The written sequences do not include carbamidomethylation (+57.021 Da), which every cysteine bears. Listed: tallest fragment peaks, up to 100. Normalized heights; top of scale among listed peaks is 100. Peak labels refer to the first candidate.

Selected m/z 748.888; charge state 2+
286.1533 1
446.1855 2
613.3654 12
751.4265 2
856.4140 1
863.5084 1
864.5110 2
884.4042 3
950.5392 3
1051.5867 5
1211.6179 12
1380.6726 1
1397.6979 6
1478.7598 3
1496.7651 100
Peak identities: 286.1533: b2, 446.1855: b3, 613.3654: y5, 856.4140: a7, 863.5084: y7, 884.4042: b7, 950.5392: y8, 1051.5867: y9, 1211.6179: y10, 1380.6726: y11-NH3, 1397.6979: y11, 1496.7651: prec
Leading candidate: VWCTSLHPELVR
Conf.: confident, 99%
Not ruled out: none found
Modified residues: only the fixed ones; Bond coverage: 6 of 11; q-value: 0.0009; Organism: Mus musculus; Precursor neutral mass: 1495.761 Da; Residues the ladder does not order: L6-H7, P8-R12

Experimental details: The analysed material came from Mus musculus. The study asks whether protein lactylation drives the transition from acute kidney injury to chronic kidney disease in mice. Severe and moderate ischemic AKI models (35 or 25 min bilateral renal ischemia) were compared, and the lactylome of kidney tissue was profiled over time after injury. The peptides come from proteins digested with trypsin. Instrument: timsTOF Pro. The peak lists were processed by MaxQuant, which moves fragments of known charge to their 1+ m/z.